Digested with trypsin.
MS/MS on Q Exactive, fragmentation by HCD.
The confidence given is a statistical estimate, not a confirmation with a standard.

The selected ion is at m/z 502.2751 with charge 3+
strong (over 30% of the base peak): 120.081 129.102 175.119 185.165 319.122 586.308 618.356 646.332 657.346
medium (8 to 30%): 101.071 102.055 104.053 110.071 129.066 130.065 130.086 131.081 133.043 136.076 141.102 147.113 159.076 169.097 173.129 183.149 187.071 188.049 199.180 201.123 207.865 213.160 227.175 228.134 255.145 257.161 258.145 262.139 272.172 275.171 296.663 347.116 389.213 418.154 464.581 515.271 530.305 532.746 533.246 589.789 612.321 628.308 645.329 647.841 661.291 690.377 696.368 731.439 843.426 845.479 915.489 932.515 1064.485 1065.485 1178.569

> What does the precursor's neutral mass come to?
In daltons, 1503.803, from (m/z − 1.00728) × 3.

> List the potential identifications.
* IPAGSFSNLDSLKR	99%

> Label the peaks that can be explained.
y1: 175.119
y5: 618.356
y6: 731.439
y7: 845.479
y8: 932.515
y11²⁺: 612.321
y12²⁺: 647.841
y13²⁺: 696.368
y13³⁺: 464.581
y8-NH3: 915.489
b13-NH3²⁺: 657.346
a2: 183.149
immonium F: 120.081